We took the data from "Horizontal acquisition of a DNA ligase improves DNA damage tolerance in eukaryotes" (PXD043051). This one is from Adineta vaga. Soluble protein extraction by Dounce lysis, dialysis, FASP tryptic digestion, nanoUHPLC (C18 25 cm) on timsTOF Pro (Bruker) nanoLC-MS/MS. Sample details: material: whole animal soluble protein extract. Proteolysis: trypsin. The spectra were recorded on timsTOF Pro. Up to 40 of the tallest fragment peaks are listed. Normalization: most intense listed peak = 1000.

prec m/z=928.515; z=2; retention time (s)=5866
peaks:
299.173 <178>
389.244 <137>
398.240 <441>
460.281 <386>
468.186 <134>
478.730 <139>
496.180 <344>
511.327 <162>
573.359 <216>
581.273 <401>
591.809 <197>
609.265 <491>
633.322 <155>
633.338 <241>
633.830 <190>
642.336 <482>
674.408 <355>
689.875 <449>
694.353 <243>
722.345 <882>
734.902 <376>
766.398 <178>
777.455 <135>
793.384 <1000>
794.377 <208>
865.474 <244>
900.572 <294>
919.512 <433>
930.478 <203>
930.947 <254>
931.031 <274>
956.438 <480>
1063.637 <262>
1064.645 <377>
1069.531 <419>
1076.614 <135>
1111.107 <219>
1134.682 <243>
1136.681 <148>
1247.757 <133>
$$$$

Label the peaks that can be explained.
y3 +LEK: 389.244
y4 +A: 460.281
y5 +I: 573.359
y6 +T: 674.408
y8 +II: 900.572
y9 +Y: 1063.637
y10 +A: 1134.682
y11 +L: 1247.757
b5: 496.180
b6 +L: 609.265
b7 +L: 722.345
b8 +A: 793.384
b9 +Y: 956.438
b9^2: 478.730
b10 +I: 1069.531
b11^2 +I: 591.809
b12^2 +T: 642.336
b12-18^2: 633.338
b13-18^2: 689.875
a5: 468.186
a7: 694.353
precursor-18^2: 919.512

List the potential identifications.
HGDGELLAYIITIALEK, very strong, 99%

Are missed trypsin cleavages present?
Zero.